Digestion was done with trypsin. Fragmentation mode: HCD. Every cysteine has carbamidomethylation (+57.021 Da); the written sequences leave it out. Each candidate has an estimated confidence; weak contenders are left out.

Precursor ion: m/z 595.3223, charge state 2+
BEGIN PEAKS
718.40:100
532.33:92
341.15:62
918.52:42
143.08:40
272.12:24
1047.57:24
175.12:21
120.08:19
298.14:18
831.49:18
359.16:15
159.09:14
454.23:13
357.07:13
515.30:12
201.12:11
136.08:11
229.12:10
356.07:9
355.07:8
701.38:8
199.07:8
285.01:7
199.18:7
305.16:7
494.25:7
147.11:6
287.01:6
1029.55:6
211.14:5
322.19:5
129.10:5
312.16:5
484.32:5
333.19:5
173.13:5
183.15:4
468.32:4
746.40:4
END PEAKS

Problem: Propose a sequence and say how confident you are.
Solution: [Carbamyl]-VESLWPIFR
Reliability: 0.99

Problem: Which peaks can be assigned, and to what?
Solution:
718.40,y(5)
532.33,y(4)
341.15,b(3)-H2O
918.52,y(7)
143.08,b(1)
272.12,b(2)
1047.57,y(8)
175.12,y(1)
120.08,imm F
831.49,y(6)
359.16,b(3)
159.09,imm W
454.23,b(4)-H2O
515.30,y(4)-NH3
201.12,int. SL
701.38,y(5)-NH3
305.16,y(2)-NH3
1029.55,y(8)-H2O
211.14,int. PI
322.19,y(2)
173.13,int. SL-CO
183.15,int. PI-CO